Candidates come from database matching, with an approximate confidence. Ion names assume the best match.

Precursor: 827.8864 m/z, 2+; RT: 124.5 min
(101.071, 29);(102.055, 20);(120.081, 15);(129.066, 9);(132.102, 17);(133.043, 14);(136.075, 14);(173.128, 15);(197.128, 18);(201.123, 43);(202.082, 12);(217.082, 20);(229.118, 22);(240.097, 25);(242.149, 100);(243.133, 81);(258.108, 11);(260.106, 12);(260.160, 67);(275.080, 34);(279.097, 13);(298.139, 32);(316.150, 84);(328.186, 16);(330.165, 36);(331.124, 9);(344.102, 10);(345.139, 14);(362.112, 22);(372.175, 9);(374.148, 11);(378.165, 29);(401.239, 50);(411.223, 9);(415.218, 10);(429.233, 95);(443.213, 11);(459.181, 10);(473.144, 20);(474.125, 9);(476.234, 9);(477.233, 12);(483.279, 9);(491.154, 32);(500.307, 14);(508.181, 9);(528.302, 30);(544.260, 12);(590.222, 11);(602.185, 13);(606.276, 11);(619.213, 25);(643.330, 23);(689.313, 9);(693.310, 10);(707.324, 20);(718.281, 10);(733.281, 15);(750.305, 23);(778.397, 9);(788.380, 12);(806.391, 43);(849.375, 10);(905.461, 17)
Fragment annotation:
m/z 132.102: y1
m/z 260.160: y2
m/z 476.234: y4
m/z 750.305: y6
m/z 849.375: y7
m/z 201.123: b2
m/z 316.150: b3
m/z 429.233: b4
m/z 528.302: b5
m/z 643.330: b6
m/z 806.391: b7
m/z 905.461: b8
m/z 242.149: y2-H2O
m/z 243.133: y2-NH3
m/z 372.175: y3-NH3
m/z 733.281: y6-NH3
m/z 298.139: b3-H2O
m/z 411.223: b4-H2O
m/z 788.380: b7-H2O
m/z 173.128: a2
m/z 401.239: a4
m/z 500.307: a5
m/z 778.397: a7
m/z 202.082: int(NS)
m/z 217.082: int(TD)
m/z 229.118: int(DL)
m/z 240.097: int(EQ-H2O)
m/z 258.108: int(EQ)
m/z 260.106: int(VC[+57.0215])
m/z 275.080: int(C[+57.0215]N)
m/z 279.097: int(DY)
m/z 328.186: int(DLV)
m/z 330.165: int(TDL)
m/z 331.124: int(NSE)
m/z 344.102: int(C[+57.0215]NS-H2O)
m/z 345.139: int(SEQ)
m/z 362.112: int(C[+57.0215]NS)
m/z 374.148: int(VC[+57.0215]N)
m/z 378.165: int(VDY)
m/z 443.213: int(DLVD)
m/z 459.181: int(NSEQ)
m/z 477.233: int(VDYV)
m/z 491.154: int(C[+57.0215]NSE)
m/z 101.071: Imm-Q
m/z 102.055: Imm-E
m/z 133.043: Imm-C(cam)
m/z 136.075: Imm-Y
Rank 1: VTDLVDYVC[+57.0215]NSEQL - 0.99
Modifications: carbamidomethylation on C9
Elemental formula: C70H111N17O27S
Error: +1.6 ppm
Matched intensity: 85%
Protein match: Remodeling and spacing factor 1 (RSF1, Q96T23)
Protein positions: 1428-1441
Precursor neutral mass: 1653.758 Da

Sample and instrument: Sample origin: Homo sapiens. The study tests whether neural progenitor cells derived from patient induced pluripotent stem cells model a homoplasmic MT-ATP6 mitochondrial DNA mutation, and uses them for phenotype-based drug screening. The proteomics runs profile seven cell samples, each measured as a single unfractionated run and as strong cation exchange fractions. Experimental condition: method: strong cation exchange fractionation; extract: strong cation exchange peptide fraction; fraction: SCX fraction 2. Fragmentation technique: HCD.